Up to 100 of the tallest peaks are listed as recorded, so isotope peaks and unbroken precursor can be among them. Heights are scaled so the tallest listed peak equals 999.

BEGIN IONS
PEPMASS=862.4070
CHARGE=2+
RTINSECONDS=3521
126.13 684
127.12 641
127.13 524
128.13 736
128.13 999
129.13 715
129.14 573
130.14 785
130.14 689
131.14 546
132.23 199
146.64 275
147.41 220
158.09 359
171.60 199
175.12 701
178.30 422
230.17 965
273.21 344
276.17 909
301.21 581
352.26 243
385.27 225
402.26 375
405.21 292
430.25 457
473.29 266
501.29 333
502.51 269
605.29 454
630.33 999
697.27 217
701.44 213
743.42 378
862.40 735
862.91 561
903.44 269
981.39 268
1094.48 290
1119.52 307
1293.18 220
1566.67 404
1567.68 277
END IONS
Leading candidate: [TMT6plex]-AEAELC[Carbamidomethyl]SEAEETR
Assignment confidence: high
Modifications: a TMT 6/10/11-plex tag on the N-terminus and carbamidomethylation on C6
Elemental formula: C66[13C]4H115N18[15N]O29S
Share of listed intensity explained: 83%
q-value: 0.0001
Precursor neutral mass: 1722.799 Da
What each peak is: tag reporter at 126.13; tag reporter at 127.12; tag reporter at 127.13; tag reporter at 128.13; tag reporter at 128.13; tag reporter at 129.13; tag reporter at 129.14; tag reporter at 130.14; tag reporter at 130.14; tag reporter at 131.14; y1-NH3+ at 158.09; y1+ at 175.12; tag ion at 230.17; a1+ at 273.21; y2+ at 276.17; b1+ at 301.21; a2+ at 402.26; y3+ at 405.21; b2+ at 430.25; a3+ at 473.29; b3+ at 501.29; y5+ at 605.29; b4+ at 630.33; b5+ at 743.42; precursor++ at 862.40; precursor++ 13C at 862.91; b6+ at 903.44; y8+ at 981.39; y9+ at 1094.48; b8+ at 1119.52

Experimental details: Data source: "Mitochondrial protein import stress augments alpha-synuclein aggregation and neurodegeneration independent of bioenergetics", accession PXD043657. The sample material stems from Mus musculus. Conditions of this sample: material: spinal cord, Triton X-100 insoluble fraction; extract: 0.5% Triton X-100 insoluble fraction. Proteins were cut into peptides with trypsin. What were the spectra measured on? Orbitrap Fusion Lumos.